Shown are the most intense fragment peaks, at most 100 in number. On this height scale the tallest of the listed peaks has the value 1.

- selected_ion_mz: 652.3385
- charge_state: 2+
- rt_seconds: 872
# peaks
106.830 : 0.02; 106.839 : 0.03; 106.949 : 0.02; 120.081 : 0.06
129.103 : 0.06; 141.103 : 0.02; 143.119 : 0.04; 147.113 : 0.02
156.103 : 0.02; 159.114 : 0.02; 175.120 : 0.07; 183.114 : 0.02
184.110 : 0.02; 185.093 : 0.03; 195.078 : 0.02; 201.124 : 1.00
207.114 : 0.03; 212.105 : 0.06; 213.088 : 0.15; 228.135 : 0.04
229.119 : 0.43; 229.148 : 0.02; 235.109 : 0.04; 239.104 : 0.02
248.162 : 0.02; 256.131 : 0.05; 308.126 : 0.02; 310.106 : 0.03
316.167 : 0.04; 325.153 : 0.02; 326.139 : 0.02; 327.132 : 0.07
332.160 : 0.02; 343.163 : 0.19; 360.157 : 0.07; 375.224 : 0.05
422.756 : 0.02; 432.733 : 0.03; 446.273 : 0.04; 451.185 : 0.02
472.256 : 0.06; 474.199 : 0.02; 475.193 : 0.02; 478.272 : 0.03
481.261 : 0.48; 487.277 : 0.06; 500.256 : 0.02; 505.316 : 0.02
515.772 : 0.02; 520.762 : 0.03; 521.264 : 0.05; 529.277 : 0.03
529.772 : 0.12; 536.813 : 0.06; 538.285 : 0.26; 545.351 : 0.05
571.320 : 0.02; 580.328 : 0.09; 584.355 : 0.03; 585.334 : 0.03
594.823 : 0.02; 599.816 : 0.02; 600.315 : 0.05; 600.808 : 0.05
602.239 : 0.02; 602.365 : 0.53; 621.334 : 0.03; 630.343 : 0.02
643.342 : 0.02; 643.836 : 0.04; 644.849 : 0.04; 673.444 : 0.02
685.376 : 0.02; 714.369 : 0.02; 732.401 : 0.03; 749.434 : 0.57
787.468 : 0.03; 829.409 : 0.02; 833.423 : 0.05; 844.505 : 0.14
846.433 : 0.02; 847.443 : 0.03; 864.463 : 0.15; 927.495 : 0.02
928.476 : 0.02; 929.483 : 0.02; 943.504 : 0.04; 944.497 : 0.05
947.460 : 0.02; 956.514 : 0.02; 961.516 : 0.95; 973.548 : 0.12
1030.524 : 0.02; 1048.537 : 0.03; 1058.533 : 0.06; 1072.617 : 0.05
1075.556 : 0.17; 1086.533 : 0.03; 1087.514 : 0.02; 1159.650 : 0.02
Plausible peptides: {"DINPDFPTRTK": "secure"}
Elemental formula: C57H90N16O19 | Monoisotopic mass: 1302.6568 Da | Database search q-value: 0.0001 | Protein's organism: Acididesulfobacillus acetoxydans | Stretches of unproven order: T8-R9
Peaks accounted for:
m/z 201.124: a2
m/z 961.516: y8
m/z 749.434: y6
m/z 602.365: y5
m/z 481.261: y8++
m/z 229.119: b2
m/z 538.285: y9++
m/z 343.163: b3
m/z 1075.556: y9
m/z 213.088: int. PD
m/z 864.463: y7
m/z 529.772: y9-NH3++
m/z 360.157: int. PDF
m/z 327.132: int. NPD
m/z 472.256: y8-H2O++
m/z 212.105: int. NP
m/z 120.081: F immonium
m/z 129.103: y1-H2O
m/z 1058.533: y9-NH3
m/z 944.497: y8-NH3
m/z 375.224: y6++
m/z 943.504: y8-H2O
m/z 228.135: int. IN
m/z 585.334: y5-NH3
m/z 732.401: y6-NH3
m/z 185.093: int. PD-CO
m/z 529.277: y9-H2O++
m/z 847.443: y7-NH3
m/z 432.733: y7++
m/z 584.355: y5-H2O
m/z 505.316: y4
m/z 147.113: y1
m/z 594.823: y10++
m/z 474.199: int. NPDF
m/z 248.162: y2
m/z 326.139: b3-NH3
m/z 325.153: b3-H2O
m/z 184.110: int. NP-CO

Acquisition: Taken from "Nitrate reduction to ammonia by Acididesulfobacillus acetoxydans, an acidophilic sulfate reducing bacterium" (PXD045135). This sample is of Acididesulfobacillus acetoxydans origin. Experimental condition: strain: DSM 29876; material: cells; medium: anoxic basal medium with glycerol and yeast extract; time: mid-exponential phase; treatment: sulfate as electron acceptor (20 mM sulfate). Proteins were digested with trypsin. MS instrument: Orbitrap Exploris 480 | fragmentation: HCD.